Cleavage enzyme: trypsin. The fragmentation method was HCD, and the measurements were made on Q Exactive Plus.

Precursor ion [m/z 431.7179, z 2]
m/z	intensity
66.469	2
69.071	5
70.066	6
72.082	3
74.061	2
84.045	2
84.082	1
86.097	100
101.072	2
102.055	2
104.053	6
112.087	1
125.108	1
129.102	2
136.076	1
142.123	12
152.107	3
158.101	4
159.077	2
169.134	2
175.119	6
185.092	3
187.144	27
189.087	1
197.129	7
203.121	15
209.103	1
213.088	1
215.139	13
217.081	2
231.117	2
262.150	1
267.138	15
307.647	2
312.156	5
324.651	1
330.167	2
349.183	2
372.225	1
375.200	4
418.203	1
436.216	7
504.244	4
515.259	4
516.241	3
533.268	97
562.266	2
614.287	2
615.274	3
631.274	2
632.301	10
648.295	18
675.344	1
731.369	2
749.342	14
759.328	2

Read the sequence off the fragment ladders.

In neutral form, the 2+ precursor at m/z 431.7179 has a mass of 861.421 Da.

y ladder, read from the C-terminal end, beginning with water plus a proton (19.018):
y1 175.119: +156.101 = R
y2 262.150: +87.031 = S
y3 349.183: +87.033 = S
y4 436.216: +87.033 = S
y5 533.268: +97.052 = P
y6 648.295: +115.027 = D
y7 749.342: +101.047 = T
The last y ion falls 113.09 short of MH+, which corresponds to L/I

b-ion ladder, read starting at the N-terminus, from a single proton (1.007):
b2 215.139: +214.132 = a gap that may be L/I + T (this step gives no order)
b3 330.167: +115.028 = D

The peptide that matches is ITDPSSSR, with a calculated mass of 861.419 Da. Telling L from I takes more than these masses.

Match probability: 99%
Peaks accounted for: 175.12 -> y1 +R, 262.15 -> y2 +S, 349.18 -> y3 +S, 436.22 -> y4 +S, 533.27 -> y5 +P, 267.14 -> y5(2+), 648.30 -> y6 +D, 324.65 -> y6(2+), 749.34 -> y7 +T, 215.14 -> b2 +IT, 330.17 -> b3 +D, 418.20 -> y4-18, 515.26 -> y5-18, 516.24 -> y5-17, 631.27 -> y6-17, 197.13 -> b2-18, 312.16 -> b3-18, 187.14 -> a2, 185.09 -> internal PS, 189.09 -> internal TD-28, 213.09 -> internal DP, 217.08 -> internal TD, 70.07 -> imm(P), 74.06 -> imm(T), 86.10 -> imm(L/I), 112.09 -> imm(R-17)